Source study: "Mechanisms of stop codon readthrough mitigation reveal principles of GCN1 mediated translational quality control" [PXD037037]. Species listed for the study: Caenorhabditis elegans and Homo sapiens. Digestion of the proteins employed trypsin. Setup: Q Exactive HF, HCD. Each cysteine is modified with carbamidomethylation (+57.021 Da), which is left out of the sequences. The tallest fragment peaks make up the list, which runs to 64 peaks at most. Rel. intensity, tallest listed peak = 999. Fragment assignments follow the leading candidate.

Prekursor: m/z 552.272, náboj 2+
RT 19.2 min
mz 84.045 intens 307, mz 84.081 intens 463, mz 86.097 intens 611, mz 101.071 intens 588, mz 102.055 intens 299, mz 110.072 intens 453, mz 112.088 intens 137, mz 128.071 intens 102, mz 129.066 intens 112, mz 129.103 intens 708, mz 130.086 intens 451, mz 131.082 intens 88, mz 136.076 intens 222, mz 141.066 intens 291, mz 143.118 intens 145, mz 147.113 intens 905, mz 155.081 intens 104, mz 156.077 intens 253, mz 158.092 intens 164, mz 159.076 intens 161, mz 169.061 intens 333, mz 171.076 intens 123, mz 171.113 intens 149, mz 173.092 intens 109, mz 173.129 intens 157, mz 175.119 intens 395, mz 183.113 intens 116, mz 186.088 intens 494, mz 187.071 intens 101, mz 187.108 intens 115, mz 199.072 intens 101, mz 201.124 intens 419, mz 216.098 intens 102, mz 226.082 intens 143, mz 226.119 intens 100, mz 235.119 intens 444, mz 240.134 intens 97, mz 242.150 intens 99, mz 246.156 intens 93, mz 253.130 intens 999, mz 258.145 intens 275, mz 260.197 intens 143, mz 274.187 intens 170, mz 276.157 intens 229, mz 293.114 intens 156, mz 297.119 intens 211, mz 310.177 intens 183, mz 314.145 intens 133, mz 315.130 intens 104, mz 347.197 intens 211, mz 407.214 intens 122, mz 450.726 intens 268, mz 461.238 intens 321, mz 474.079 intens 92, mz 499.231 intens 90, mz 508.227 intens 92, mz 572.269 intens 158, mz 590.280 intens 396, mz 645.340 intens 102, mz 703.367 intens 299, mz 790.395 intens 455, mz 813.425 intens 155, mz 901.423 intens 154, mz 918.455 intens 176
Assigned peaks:
147.113: y1
276.157: y2
347.197: y3
461.238: y4
590.280: y5
703.367: y6
790.395: y7
918.455: y8
186.088: b2
314.145: b3
129.103: y1-H2O
130.086: y1-NH3
258.145: y2-H2O
572.269: y5-H2O
901.423: y8-NH3
450.726: y8-H2O^2+
169.061: b2-NH3
297.119: b3-NH3
158.092: a2
315.130: int ENA
84.045: imm(E-H2O)
84.081: imm(K-NH3)
86.097: imm(L/I)
101.071: imm(Q)
102.055: imm(E)
Assignment: ANQSLENAEK, probability 99%
Elemental formula: C44H74N14O19 | Monoisotopic mass: 1102.5255 Da | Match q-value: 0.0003 | Protein: Pre-mRNA-splicing factor Syf1/CRNKL1-like C-terminal HAT-repeats domain-containing protein (syf-3, A9D4S6) | Residues: 584-593 | Neutral mass: 1102.529 Da